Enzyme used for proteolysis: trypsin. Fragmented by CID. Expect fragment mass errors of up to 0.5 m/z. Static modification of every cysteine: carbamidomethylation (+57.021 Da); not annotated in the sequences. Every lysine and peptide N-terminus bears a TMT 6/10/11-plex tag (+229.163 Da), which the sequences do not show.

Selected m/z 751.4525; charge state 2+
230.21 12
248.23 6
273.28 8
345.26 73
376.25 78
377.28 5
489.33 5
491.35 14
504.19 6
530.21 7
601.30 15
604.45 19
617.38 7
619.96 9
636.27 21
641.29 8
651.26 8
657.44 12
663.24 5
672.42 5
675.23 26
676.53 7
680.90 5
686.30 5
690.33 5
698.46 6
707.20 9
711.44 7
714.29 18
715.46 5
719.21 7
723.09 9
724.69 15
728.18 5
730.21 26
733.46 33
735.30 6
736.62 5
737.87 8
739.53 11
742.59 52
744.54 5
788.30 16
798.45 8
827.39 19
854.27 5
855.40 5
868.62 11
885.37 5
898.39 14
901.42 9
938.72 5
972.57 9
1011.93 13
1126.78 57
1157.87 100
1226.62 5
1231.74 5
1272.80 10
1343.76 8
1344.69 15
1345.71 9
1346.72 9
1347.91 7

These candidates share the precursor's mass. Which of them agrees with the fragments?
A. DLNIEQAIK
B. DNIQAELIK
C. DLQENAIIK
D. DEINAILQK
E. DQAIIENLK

DEINAILQK, listed as D.

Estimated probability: 0.85
Fragment ions: 376.25 (y(1)), 504.19 (y(2)), 617.38 (y(3)), 1157.87 (y(8)), 345.26 (b(1)), 885.37 (b(6)), 1126.78 (b(8)), 868.62 (b(6)-NH3), 744.54 (a(5)), 742.59 (p-H2O 2+), 377.28 (y(1) isotope)